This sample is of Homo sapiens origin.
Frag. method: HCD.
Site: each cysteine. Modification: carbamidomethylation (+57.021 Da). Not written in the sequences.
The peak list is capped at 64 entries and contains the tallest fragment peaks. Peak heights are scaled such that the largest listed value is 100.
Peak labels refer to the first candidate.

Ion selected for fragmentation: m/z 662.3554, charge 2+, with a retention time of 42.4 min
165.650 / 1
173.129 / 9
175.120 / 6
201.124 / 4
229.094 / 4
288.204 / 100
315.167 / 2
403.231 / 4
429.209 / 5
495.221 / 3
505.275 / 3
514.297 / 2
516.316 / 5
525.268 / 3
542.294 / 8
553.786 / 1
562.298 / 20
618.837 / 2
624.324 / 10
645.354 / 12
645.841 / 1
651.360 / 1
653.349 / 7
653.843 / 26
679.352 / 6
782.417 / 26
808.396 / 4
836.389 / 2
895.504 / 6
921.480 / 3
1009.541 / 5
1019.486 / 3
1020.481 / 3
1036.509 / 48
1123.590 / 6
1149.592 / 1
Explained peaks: 175.120 = y(1) | 288.204 = y(2) | 403.231 = y(3) | 516.316 = y(4) | 645.354 = y(5) | 782.417 = y(6) | 895.504 = y(7) | 1009.541 = y(8) | 505.275 = y(8)²⁺ | 1123.590 = y(9) | 562.298 = y(9)²⁺ | 618.837 = y(10)²⁺ | 201.124 = b(2) | 315.167 = b(3) | 429.209 = b(4) | 542.294 = b(5) | 679.352 = b(6) | 808.396 = b(7) | 921.480 = b(8) | 1036.509 = b(9) | 1149.592 = b(10) | 553.786 = y(9)-NH3²⁺ | 525.268 = b(5)-NH3 | 1019.486 = b(9)-NH3 | 173.129 = a(2) | 514.297 = a(5) | 651.360 = a(6) | 653.349 = precursor-H2O²⁺ | 653.843 = precursor-NH3²⁺ | 229.094 = internal-NN | 495.221 = internal-HELD | 1020.481 = b(9)-NH3 iso1
Assignment: SLNNLHELDLR
Assignment confidence: 0.99
Not ruled out: none
Modifications: none
Elemental formula: C56H94N18O19
Calculated mass: 1322.6943 Da
Mass error: +1.5 ppm
Share of listed intensity explained: 96%
Species: Homo sapiens
Observed mass: 1322.696 Da
Residues the ladder does not order: none